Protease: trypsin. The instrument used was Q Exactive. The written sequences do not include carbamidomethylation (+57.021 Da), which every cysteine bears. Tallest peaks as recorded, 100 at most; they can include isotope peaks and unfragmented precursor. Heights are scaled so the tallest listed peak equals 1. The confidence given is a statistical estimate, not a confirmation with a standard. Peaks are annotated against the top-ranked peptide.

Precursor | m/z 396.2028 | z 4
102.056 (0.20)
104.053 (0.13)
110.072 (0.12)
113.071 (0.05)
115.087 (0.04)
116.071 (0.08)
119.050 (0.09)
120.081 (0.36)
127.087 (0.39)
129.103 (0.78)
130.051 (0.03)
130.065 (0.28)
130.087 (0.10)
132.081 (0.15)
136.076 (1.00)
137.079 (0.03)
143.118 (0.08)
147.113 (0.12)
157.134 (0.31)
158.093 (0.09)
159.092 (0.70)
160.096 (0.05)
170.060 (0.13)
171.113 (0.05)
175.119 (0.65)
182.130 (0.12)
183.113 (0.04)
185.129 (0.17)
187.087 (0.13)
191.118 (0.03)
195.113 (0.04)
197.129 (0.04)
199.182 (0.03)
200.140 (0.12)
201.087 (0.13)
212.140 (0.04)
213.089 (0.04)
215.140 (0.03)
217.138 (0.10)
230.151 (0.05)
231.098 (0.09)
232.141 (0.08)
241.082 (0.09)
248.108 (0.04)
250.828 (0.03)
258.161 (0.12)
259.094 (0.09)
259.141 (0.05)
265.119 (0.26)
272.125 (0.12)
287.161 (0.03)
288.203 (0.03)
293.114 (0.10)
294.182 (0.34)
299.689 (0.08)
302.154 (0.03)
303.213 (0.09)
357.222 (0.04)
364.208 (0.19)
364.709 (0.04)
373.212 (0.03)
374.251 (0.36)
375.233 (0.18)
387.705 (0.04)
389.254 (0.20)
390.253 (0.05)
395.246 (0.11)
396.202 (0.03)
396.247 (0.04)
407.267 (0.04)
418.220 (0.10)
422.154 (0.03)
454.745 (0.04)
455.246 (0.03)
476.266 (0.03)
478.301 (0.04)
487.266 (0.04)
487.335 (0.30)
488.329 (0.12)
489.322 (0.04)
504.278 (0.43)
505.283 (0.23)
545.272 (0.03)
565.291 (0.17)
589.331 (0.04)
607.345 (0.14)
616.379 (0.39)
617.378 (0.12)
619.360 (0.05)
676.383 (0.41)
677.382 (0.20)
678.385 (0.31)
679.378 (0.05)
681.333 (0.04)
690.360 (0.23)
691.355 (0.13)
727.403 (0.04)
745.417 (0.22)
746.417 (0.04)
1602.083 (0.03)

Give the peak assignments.
175.119: y1 +R; 303.213: y2 +K; 374.251: y3 +A; 487.335: y4 +I; 616.379: y5 +E; 745.417: y6 +E; 373.212: y6++; 454.745: y7++ +Y; 230.151: b2 +TK; 158.093: y1-NH3; 357.222: y3-NH3; 299.689: y5-H2O++; 727.403: y6-H2O; 364.208: y6-H2O++; 212.140: b2-H2O; 396.202: parent++++; 422.154: int(YEE); 102.056: immonium E; 136.076: immonium Y; 159.092: immonium W; 137.079: immonium Y iso1; 160.096: immonium W iso1; 364.709: y6-H2O++ iso1; 455.246: y7++ iso1; 617.378: y5 iso1; 746.417: y6 iso1

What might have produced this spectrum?
TKEEWYEEIAKR
How sure: 99%

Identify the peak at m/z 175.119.
You are looking at y1 at m/z 175.119, which corresponds to the last residue (R), charge 1+.

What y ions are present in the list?
y1, y2, y3, y4, y5, y6 and y7.

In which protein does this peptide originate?
Protein phosphatase 2C homolog 2 (NCU04600, V5INS2), residues 300 to 311.